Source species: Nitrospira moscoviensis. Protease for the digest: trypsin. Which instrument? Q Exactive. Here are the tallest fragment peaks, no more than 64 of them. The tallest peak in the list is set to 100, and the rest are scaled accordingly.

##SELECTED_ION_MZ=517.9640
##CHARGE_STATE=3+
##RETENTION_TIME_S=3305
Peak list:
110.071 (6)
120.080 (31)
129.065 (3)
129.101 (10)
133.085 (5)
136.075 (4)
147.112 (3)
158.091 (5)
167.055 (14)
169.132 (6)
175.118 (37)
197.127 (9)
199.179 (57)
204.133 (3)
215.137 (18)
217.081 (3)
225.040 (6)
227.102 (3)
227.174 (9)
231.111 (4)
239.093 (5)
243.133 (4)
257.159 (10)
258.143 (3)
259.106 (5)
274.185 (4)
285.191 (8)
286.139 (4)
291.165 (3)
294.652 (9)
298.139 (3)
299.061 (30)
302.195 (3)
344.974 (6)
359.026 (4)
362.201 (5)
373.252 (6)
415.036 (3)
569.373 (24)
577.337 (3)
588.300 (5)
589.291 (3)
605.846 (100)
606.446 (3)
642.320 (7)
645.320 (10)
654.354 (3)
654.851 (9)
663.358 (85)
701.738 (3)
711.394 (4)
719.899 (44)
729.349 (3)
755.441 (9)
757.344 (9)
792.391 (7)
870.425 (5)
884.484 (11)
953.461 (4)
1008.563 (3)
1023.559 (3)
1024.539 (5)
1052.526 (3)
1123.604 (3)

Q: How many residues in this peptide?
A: 14 residues long.

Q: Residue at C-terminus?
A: Arginine (R)

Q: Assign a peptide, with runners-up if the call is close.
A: ILDGLREGEPVVVR
Match confidence: almost certain

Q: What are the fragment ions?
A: y1-NH3 158.091, internal PV-CO 169.132, y1 175.118, internal PV 197.127, a2 199.179, internal EP 227.102, b2 227.174, y2-NH3 257.159, y2 274.185, y5^2 285.191, internal LDG 286.139, y3 373.252, y5 569.373, y10^2 577.337, y11^2 605.846, y12-H2O^2 654.354, y12-NH3^2 654.851, y12^2 663.358, y13-NH3^2 711.394, y13^2 719.899, y7 755.441, y8 884.484, y9-NH3 1023.559

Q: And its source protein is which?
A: Putative Heavy metal efflux system, membrane fusion protein (NITMOv2_2615, A0A0K2GDK0), residues 415 to 428.

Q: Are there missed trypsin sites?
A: Cleavage did not occur after R6; the total is 1.

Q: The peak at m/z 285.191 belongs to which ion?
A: Identity of m/z 285.191: y5^2 - the last 5 residues (PVVVR), charge 2+.